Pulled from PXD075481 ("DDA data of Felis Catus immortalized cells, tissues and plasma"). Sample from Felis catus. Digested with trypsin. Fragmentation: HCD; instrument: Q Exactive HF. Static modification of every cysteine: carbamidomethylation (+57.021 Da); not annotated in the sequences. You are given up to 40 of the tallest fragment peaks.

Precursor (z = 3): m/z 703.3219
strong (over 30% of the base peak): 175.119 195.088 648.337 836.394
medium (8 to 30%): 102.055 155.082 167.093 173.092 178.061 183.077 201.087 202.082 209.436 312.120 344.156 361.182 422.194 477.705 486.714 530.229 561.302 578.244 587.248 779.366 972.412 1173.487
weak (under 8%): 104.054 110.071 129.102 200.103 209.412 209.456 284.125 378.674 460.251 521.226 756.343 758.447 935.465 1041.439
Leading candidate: GHFREESESNVGMSTVGER
Estimated probability: 0.99
Runners-up: nothing close
Modified residues: none
Formula: C85H134N28O33S
Precursor mass error: +2.4 ppm
Explained intensity: 78%
Backbone bonds with an ion: 13 of 18
Protein's organism: Felis catus
Residues the ladder does not order: G1-H2, F3-E6, G17-E18
Peak assignments: 102.055 [E immonium] | 104.054 [M immonium] | 110.071 [H immonium] | 167.093 [a2] | 175.119 [y1] | 195.088 [b2] | 202.082 [internal-SN] | 344.156 [y3-NH3] | 361.182 [y3] | 378.674 [b6++] | 422.194 [b7++] | 460.251 [y4] | 477.705 [b8-H2O++] | 486.714 [b8++] | 521.226 [b9-H2O++] | 530.229 [b9++] | 561.302 [y5] | 578.244 [b10-H2O++] | 587.248 [b10++] | 648.337 [y6] | 756.343 [b6] | 779.366 [y7] | 836.394 [y8] | 935.465 [y9] | 972.412 [b8] | 1041.439 [b9-H2O] | 1173.487 [b10]